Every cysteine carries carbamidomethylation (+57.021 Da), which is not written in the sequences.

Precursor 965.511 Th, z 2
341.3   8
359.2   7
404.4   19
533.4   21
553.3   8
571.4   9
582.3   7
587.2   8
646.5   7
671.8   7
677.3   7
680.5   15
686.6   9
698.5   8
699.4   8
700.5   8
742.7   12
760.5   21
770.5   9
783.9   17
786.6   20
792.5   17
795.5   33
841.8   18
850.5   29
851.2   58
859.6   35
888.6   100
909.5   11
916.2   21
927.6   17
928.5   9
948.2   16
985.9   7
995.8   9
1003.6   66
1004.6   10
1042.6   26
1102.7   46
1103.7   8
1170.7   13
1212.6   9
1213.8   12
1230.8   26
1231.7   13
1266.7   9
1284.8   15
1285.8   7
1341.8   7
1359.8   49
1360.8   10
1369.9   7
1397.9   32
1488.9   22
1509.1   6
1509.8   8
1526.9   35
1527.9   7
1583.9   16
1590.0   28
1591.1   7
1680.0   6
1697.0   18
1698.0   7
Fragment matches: y4 = 404.4 | y5 +E = 533.4 | y6 +I = 646.5 | y7 +N = 760.5 | y8 +K = 888.6 | y9 +D = 1003.6 | y10 +V = 1102.7 | y11 +Q = 1230.8 | y12 +E = 1359.8 | y12^2+ = 680.5 | y13 +E = 1488.9 | y14 +T = 1590.0 | y14^2+ = 795.5 | y15^2+ +Q = 859.6 | y16^2+ +L = 916.2 | b3 +VLQ = 341.3 | b5 +TE = 571.4 | b6 +E = 700.5 | b8 +QV = 927.6 | b9 +D = 1042.6 | b10 +K = 1170.7 | b11 +N = 1284.8 | b12 +I = 1397.9 | b13 +E = 1526.9 | b14 +G = 1583.9 | b14^2+ = 792.5 | b15 +I = 1697.0 | y11-NH3 = 1213.8 | y12-H2O = 1341.8 | y14-H2O^2+ = 786.6 | b5-H2O = 553.3 | b8-H2O = 909.5 | b11-H2O = 1266.7 | b13-H2O = 1509.1 | b13-NH3 = 1509.8 | b15-NH3 = 1680.0 | a12 = 1369.9 | b8 isotope = 928.5 | y9 isotope = 1004.6 | y10 isotope = 1103.7 | y11 isotope = 1231.7 | b11 isotope = 1285.8 | y12 isotope = 1360.8 | b13 isotope = 1527.9 | y14 isotope = 1591.1 | b15 isotope = 1698.0
Top hit: VLQTEEQVDKNIEGISK (prob. 0.99)
Chemical formula: C82H140N22O31; Explained intensity: 79%; Bond coverage: 15 of 16; Protein's organism: Staphylococcus aureus; Precursor neutral mass: 1929.007 Da; Order taken from the database: S16-K17

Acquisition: Sample origin: Staphylococcus aureus subsp. aureus str. Newman. Recorded for this sample: strain: Newman; material: cells; medium: chemically defined medium without methionine; treatment: methionine addition after methionine deprivation; dose: 10 mM methionine. The protease used was trypsin. Fragment tolerance: 0.5 m/z.